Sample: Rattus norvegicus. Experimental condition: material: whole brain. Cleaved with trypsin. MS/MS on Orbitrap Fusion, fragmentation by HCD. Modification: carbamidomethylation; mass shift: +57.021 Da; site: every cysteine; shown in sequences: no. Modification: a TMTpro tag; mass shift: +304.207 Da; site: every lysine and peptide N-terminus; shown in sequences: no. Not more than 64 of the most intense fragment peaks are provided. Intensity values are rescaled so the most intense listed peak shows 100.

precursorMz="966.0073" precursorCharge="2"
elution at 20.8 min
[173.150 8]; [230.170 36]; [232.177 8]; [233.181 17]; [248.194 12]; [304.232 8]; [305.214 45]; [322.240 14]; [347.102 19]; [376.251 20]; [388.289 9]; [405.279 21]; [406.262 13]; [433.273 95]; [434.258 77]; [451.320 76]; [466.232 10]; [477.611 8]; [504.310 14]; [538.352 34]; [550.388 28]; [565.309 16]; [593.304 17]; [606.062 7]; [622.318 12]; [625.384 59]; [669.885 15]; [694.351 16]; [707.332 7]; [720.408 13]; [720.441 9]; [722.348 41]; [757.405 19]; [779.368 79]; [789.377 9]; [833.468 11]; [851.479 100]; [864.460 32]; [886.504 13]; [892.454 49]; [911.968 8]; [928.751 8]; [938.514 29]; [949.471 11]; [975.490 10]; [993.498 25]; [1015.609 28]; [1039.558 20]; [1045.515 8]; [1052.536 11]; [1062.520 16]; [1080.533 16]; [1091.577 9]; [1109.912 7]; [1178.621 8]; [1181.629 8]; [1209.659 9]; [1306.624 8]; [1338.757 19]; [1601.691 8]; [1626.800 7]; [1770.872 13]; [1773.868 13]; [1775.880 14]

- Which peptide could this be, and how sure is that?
  QCEGITSPESSK (almost certain, 99%)

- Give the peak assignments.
  y5 = 851.48 | b1 = 433.27 | b4 = 779.37 | y1 = 451.32 | y3 = 625.38 | b5 = 892.45 | whole tag = 305.21 | b3 = 722.35 | y2 = 538.35 | a5 = 864.46 | y6 = 938.51 | b6 = 993.50 | a1 = 405.28 | y7 = 1039.56 | internal-CEG = 347.10 | b2 = 593.30 | a3 = 694.35 | b7-H2O = 1062.52 | a2 = 565.31 | b7 = 1080.53 | a7 = 1052.54 | y5-H2O = 833.47 | b6-H2O = 975.49 | y9 = 1209.66 | b9 = 1306.62

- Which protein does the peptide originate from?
  Protein phosphatase methylesterase 1 (Ppme1, Q4FZT2), residues 237 to 248.

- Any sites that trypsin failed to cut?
  Count: 0.

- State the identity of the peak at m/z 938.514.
  The peak at m/z 938.514 belongs to y6, i.e. the last 6 residues (SPESSK), charge 1+.

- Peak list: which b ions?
  b1, b2, b3, b4, b5, b6, b7 and b9.